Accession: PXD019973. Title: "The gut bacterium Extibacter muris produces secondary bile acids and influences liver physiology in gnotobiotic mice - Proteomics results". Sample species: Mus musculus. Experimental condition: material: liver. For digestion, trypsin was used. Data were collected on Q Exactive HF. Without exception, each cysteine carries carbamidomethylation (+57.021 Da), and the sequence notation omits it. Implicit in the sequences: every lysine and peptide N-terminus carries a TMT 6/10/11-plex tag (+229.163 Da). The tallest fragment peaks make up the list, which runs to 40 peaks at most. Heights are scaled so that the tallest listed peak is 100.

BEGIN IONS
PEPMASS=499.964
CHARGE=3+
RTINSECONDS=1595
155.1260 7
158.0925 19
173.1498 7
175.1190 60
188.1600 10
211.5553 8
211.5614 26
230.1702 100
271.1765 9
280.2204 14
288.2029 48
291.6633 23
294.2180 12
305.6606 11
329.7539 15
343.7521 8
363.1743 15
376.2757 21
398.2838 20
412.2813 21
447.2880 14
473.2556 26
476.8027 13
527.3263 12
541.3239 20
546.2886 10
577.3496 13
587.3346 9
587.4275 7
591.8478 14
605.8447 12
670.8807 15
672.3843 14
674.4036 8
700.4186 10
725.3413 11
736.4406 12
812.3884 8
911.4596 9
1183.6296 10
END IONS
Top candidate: KVHEEEIR, very high, 99%
Chemical formula: C60[13C]8H114N16[15N]2O19
Bonds covered: 7 of 7
Observed mass: 1496.870 Da
Order not shown by the fragments: none
Peak labels: 158.0925 -> y1-NH3, 175.1190 -> y1, 230.1702 -> intact tag, 271.1765 -> y2-NH3, 288.2029 -> y2, 294.2180 -> b1(2+), 343.7521 -> b2(2+), 412.2813 -> b3(2+), 476.8027 -> b4(2+), 541.3239 -> b5(2+), 546.2886 -> y4, 587.4275 -> b1, 605.8447 -> b6(2+), 812.3884 -> y6, 911.4596 -> y7